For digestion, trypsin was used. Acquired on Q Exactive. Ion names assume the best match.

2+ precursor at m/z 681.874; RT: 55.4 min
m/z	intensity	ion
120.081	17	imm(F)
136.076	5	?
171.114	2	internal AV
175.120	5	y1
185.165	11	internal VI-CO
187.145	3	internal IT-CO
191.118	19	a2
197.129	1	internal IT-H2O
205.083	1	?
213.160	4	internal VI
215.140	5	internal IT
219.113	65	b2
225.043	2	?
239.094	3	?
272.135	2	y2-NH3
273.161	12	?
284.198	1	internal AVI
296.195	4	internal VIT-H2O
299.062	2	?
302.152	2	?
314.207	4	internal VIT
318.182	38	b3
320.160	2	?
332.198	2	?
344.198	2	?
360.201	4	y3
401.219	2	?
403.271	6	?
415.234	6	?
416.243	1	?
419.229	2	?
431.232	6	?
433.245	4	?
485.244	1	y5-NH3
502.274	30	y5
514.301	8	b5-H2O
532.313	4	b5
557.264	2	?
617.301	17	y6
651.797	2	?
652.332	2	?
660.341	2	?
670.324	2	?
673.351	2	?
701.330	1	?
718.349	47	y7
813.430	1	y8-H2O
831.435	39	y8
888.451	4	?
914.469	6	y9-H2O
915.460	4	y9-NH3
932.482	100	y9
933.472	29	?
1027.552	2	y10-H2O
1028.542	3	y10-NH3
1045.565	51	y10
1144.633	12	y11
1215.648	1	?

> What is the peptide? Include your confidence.
FAVITLTDAAANR
P(correct): 99%
Lower-ranked matches: none

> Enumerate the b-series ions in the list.
b2, b3 and b5.

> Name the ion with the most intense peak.
The peak at m/z 932.482 belongs to y9, i.e. the last 9 residues (TLTDAAANR), charge 1+.

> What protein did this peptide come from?
HesB/YadR/YfhF family protein (BruAb1_0948, Q57DH2), residues 4 to 16.